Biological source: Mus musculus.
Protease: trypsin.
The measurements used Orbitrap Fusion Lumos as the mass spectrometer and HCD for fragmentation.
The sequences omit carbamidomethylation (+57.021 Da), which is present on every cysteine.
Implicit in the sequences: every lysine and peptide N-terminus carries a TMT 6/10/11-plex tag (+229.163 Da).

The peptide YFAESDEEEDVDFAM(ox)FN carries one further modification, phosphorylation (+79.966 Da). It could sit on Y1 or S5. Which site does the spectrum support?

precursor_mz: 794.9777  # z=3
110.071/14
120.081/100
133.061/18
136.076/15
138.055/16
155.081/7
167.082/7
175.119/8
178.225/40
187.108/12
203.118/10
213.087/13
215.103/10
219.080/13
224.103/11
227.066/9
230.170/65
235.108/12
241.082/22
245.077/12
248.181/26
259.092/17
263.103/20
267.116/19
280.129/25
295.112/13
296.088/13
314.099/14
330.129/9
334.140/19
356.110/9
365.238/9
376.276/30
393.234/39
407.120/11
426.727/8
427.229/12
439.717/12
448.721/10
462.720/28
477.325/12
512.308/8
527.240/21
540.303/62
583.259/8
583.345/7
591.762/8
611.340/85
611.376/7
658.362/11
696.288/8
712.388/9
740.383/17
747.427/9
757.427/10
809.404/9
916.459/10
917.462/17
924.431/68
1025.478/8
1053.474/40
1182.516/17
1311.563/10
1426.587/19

Fits S5, not Y1: b1 at 393.234, b2 at 540.303 and b3 at 611.340. YFAES(ph)DEEEDVDFAM(ox)FN, modified at S5.

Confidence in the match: very high, 99%
Peak assignments: 120.081 [imm F], 133.061 [y1], 136.076 [imm Y], 187.108 [int DV-CO], 215.103 [int DV], 219.080 [int AM(ox)], 227.066 [int DE-H2O], 230.170 [cleaved tag], 241.082 [int EE-H2O], 245.077 [int DE], 259.092 [int EE], 263.103 [y2-NH3], 267.116 [int M(ox)F-CO], 280.129 [y2], 295.112 [int M(ox)F], 330.129 [int DVD], 334.140 [int DFA], 365.238 [a1], 393.234 [b1], 512.308 [a2], 540.303 [b2], 583.345 [a3], 611.340 [b3], 712.388 [a4], 740.383 [b4], 809.404 [b5-H3PO4], 924.431 [b6-H3PO4], 1053.474 [b7-H3PO4], 1182.516 [b8-H3PO4], 1311.563 [b9-H3PO4], 1426.587 [b10-H3PO4]